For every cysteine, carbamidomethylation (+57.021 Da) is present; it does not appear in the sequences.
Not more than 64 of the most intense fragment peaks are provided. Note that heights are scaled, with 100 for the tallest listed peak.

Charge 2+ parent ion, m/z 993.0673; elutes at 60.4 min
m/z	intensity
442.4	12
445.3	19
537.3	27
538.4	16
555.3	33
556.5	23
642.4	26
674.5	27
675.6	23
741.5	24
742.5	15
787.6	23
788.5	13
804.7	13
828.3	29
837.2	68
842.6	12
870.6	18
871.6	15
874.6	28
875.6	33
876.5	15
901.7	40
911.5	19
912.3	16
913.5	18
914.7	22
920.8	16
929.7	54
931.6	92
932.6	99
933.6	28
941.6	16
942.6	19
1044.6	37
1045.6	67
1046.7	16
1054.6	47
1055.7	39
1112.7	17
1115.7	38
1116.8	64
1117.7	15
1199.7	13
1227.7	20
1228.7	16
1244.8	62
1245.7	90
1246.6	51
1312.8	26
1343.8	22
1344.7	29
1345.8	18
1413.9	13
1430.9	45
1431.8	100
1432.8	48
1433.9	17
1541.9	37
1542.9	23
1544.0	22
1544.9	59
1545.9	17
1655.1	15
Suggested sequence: AIEKLSVEALGSLGGDLKGK
Probability correct: 0.99
PTMs: none | Formula: C87H153N23O29 | Intensity explained: 36% | Bonds covered: 11 of 19 | Taxon: Gallus gallus
Peaks accounted for:
| m/z | ion |
|---|---|
| 931.6 | y10 |
| 1244.8 | y13 |
| 1054.6 | b10 |
| 1430.9 | y15 |
| 1055.7 | b10 iso1 |
| 1115.7 | y12 |
| 1044.6 | y11 |
| 555.3 | b5 |
| 874.6 | y9 |
| 537.3 | b5-H2O |
| 674.5 | y7 |
| 642.4 | b6 |
| 741.5 | b7 |
| 787.6 | y8 |
| 1343.8 | y14 |
| 1227.7 | y13-NH3 |
| 445.3 | y4 |
| 913.5 | a9 or y10-H2O |
| 870.6 | b8 |
| 941.6 | b9 |
| 1228.7 | y13-NH3 iso1 |
| 742.5 | b7 iso1 |
| 788.5 | y8 iso1 |
| 842.6 | a8 |
| 442.4 | b4 |

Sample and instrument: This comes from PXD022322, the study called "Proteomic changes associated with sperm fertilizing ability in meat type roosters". The specimen is from Gallus gallus. Experimental condition: material: spermatozoa. Protein digestion was performed with trypsin. The peptides were measured on LTQ Orbitrap Velos. Fragments were measured at unit resolution, so match them within 0.5 m/z.